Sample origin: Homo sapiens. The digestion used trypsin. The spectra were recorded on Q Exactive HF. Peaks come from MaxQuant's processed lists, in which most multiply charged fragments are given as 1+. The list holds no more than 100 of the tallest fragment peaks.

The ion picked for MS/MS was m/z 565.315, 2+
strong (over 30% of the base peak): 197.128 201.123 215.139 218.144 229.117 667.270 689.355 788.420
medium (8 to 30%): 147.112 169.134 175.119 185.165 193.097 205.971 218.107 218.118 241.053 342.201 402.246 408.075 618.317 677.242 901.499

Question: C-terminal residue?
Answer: R (arginine).

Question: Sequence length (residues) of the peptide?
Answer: Residue count: 11.

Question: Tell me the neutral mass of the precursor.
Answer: The expression (m/z − 1.00728) × 2 evaluates to 1128.615 Da.

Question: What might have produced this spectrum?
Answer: DILVATDVAGR, 99%

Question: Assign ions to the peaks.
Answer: 201.123 (a2); 689.355 (y7); 229.117 (b2); 788.420 (y8); 618.317 (y6); 402.246 (y4); 342.201 (b3); 175.119 (y1); 901.499 (y9)

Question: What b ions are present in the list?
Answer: b2 and b3.

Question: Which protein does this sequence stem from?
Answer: Probable ATP-dependent RNA helicase DDX23 (DDX23, Q9BUQ8), residues 716 to 726.

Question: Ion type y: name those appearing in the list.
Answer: y1, y4, y6, y7, y8 and y9.

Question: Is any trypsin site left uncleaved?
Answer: There are none.